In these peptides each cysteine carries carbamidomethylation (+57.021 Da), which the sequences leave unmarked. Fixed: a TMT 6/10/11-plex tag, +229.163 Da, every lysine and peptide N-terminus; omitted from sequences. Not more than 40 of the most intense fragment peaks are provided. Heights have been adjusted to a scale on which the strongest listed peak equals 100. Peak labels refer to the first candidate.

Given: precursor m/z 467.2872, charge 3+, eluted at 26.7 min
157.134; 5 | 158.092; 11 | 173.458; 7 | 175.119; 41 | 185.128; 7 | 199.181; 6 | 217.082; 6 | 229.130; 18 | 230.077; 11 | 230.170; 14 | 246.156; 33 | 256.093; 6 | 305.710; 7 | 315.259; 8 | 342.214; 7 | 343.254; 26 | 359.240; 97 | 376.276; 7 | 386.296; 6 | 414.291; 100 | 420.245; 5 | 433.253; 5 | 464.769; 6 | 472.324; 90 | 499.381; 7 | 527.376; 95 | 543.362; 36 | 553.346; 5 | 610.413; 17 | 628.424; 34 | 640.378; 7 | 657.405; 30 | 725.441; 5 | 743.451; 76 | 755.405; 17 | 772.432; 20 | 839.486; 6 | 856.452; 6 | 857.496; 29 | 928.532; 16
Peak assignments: 157.134 int. AL-CO | 158.092 y1-NH3 | 175.119 y1 | 185.128 int. AL | 217.082 int. TD | 229.130 y2-NH3 | 230.077 int. DN | 230.170 whole tag | 246.156 y2 | 315.259 a1 | 342.214 y3-NH3 | 343.254 b1 | 359.240 y3 | 386.296 a2 | 414.291 b2 | 472.324 y4 | 499.381 a3 | 527.376 b3 | 543.362 y5 | 610.413 b4-H2O | 628.424 b4 | 640.378 y6-NH3 | 657.405 y6 | 725.441 b5-H2O | 743.451 b5 | 755.405 y7-NH3 | 772.432 y7 | 839.486 b6-H2O | 856.452 y8-NH3 | 857.496 b6 | 928.532 b7
Likeliest peptide: IALTDNALIAR, secure, 99%
Modified residues: only the fixed ones
Elemental formula: C59[13C]4H111N16[15N]O18
Protein match: Large ribosomal subunit protein uL30 (RPL7, P18124)
Organism: Homo sapiens
Residues the ladder does not order: none

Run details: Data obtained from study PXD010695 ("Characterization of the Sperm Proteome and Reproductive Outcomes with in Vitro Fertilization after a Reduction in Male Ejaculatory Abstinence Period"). Organism of origin: Homo sapiens. Recorded for this sample: material: sperm from semen; clinical group: normal. Protease for the digest: trypsin. These are HCD spectra acquired on Orbitrap Fusion.